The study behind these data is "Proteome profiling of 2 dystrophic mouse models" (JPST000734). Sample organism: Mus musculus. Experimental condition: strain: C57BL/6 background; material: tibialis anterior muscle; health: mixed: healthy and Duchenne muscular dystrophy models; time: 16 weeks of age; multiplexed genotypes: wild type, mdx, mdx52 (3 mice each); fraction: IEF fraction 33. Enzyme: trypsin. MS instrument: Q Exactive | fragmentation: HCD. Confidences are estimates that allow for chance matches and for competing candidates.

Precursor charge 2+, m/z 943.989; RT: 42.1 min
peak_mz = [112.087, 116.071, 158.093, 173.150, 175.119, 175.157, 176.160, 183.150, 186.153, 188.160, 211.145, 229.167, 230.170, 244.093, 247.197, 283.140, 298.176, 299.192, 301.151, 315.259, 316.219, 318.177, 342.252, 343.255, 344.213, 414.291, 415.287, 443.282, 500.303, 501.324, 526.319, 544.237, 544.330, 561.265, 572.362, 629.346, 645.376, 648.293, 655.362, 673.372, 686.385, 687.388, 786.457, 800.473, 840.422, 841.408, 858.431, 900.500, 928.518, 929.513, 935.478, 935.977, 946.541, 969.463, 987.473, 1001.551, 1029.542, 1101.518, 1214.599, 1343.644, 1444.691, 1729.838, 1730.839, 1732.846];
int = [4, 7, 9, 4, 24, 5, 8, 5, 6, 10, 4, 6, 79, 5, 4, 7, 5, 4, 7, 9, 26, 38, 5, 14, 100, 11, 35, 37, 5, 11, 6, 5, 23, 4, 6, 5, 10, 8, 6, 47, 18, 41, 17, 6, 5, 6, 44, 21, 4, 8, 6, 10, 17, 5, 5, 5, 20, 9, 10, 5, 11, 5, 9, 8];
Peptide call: [TMT6plex]-NVTELNEPLSNEE[Methyl]R
Reliability: probable, 90%
Also possible: none found
Mods: a TMT 6/10/11-plex tag on the N-terminus and methylation on E13; Chemical formula: C76[13C]4H132N21[15N]O30; Calculated mass: 1885.9584 Da; Bond coverage: 11 of 13; Protein match: 14-3-3 protein gamma (Ywhag, P61982); Organism: Mus musculus
Peak assignments:
344.213  b1
230.170  intact tag
673.372  b4
858.431  y7
318.177  y2
443.282  b2
415.287  a2
316.219  a1
175.119  y1
544.330  b3
900.500  b6
1029.542  b7
786.457  b5
1444.691  y12
645.376  a4
935.977  parent-NH3++ isotope
1214.599  y10
158.093  y1-NH3
1101.518  y9
648.293  y5
301.151  y2-NH3
841.408  y7-NH3
526.319  b3-H2O
935.478  parent-NH3++
655.362  b4-H2O
544.237  y4-NH3
183.150  internal PL-CO
840.422  y7-H2O
1343.644  y11
987.473  y8
969.463  y8-H2O
244.093  internal NE
298.176  internal PLS
1001.551  a7
112.087  R-NH3 immonium
211.145  internal PL
561.265  y4